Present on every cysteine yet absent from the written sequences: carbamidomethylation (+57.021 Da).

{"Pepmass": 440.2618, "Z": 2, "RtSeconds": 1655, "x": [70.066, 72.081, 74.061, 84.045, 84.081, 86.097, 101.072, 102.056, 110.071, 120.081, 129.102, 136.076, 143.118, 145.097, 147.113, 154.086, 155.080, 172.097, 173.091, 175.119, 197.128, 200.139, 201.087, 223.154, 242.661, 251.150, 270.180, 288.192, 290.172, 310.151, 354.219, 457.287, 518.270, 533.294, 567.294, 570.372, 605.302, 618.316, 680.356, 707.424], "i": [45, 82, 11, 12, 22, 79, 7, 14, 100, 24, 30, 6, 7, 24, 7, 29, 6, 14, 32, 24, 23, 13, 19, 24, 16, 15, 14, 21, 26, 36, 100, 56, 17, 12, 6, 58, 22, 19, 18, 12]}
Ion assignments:
70.066 → imm P
74.061 → a(1)
84.081 → imm K-NH3
86.097 → imm L/I
110.071 → imm H
129.102 → y(1)-H2O
145.097 → a(2)
147.113 → y(1)
155.080 → b(2)-H2O
173.091 → b(2)
223.154 → internal HL-CO
251.150 → internal HL
310.151 → b(3)
354.219 → y(6)²⁺
457.287 → y(4)
570.372 → y(5)
707.424 → y(6)
Peptide: TAHLGRPK (prob. 0.95)
Modified residues: none
Formula: C38H66N14O10
Mass error: +0.5 ppm
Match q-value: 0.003
Protein's organism: Amycolatopsis mediterranei
Observed mass: 878.509 Da
Stretches of unproven order: T1-A2, G5-P7

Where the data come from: The sample material stems from Amycolatopsis mediterranei S699. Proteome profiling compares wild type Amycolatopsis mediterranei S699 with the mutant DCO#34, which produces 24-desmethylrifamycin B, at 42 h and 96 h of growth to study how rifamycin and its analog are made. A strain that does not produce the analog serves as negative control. Conditions of this sample: material: cells. Proteolysis was carried out with trypsin. Which instrument? Q Exactive.